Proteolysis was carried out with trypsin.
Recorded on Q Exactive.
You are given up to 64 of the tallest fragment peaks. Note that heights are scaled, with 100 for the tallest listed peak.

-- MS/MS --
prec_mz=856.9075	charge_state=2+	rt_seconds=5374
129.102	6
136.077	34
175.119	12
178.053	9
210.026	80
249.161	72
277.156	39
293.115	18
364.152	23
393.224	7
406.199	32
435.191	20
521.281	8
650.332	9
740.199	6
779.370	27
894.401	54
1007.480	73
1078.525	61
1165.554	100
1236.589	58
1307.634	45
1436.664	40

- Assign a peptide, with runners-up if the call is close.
  IYEAASALDEEQFAR (very strong)

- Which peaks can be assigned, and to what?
  immonium Y at 136.077, y(1) at 175.119, a(2) at 249.161, b(2) at 277.156, internal YE at 293.115, internal YEA at 364.152, y(3) at 393.224, b(3) at 406.199, internal YEAA at 435.191, y(4) at 521.281, y(5) at 650.332, y(6) at 779.370, y(7) at 894.401, y(8) at 1007.480, y(9) at 1078.525, y(10) at 1165.554, y(11) at 1236.589, y(12) at 1307.634, y(13) at 1436.664

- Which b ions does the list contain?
  b2 and b3.

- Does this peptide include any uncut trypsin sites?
  None were missed.

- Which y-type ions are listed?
  y1, y3, y4, y5, y6, y7, y8, y9, y10, y11, y12 and y13.

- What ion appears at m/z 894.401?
  Ion y(7) is the peak at m/z 894.401: the last 7 residues (DEEQFAR), charge 1+.